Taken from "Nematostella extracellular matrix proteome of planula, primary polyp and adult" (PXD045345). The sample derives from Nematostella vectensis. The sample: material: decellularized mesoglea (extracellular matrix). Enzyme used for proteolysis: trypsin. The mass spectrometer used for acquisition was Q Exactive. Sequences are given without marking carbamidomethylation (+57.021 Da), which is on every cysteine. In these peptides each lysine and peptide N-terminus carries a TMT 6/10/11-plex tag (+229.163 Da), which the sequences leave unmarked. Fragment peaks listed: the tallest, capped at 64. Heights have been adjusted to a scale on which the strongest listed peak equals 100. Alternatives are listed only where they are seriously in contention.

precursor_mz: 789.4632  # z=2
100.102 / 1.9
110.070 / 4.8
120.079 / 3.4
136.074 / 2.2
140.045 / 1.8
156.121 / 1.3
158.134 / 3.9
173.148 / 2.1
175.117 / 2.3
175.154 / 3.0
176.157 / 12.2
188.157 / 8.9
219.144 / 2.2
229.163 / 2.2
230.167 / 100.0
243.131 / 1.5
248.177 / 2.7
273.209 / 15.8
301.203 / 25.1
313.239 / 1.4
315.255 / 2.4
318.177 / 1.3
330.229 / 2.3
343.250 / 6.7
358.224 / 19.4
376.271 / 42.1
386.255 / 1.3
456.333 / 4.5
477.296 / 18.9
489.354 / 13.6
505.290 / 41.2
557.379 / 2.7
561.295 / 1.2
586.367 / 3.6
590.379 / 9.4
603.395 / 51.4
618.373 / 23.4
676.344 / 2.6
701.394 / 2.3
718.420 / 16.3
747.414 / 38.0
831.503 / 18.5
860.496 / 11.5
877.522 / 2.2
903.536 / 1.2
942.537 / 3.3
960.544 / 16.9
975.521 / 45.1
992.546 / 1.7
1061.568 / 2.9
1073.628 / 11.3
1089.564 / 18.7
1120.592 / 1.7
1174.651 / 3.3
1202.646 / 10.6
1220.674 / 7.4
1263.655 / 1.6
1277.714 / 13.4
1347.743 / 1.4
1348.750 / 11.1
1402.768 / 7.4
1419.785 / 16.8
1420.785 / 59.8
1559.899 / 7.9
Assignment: AGFIELDNLK - 99%
Theoretical neutral mass: 1576.9230 Da
Error: -7.1 ppm
Matched intensity: 75%
Backbone bonds with an ion: 9 of 9
Identified fragments: 120.079 (imm. F) | 230.167 (tag ion) | 243.131 (int. IE) | 273.209 (a1+) | 301.203 (b1+) | 318.177 (int. GFI) | 330.229 (a2+) | 358.224 (b2+) | 376.271 (y1+) | 477.296 (a3+) | 489.354 (y2+) | 505.290 (b3+) | 586.367 (y3-NH3+) | 590.379 (a4+) | 603.395 (y3+) | 618.373 (b4+) | 701.394 (y4-NH3+) | 718.420 (y4+) | 747.414 (b5+) | 831.503 (y5+) | 860.496 (b6+) | 942.537 (y6-H2O+) | 960.544 (y6+) | 975.521 (b7+) | 1061.568 (a8+) | 1073.628 (y7+) | 1089.564 (b8+) | 1174.651 (a9+) | 1202.646 (b9+) | 1277.714 (y9+)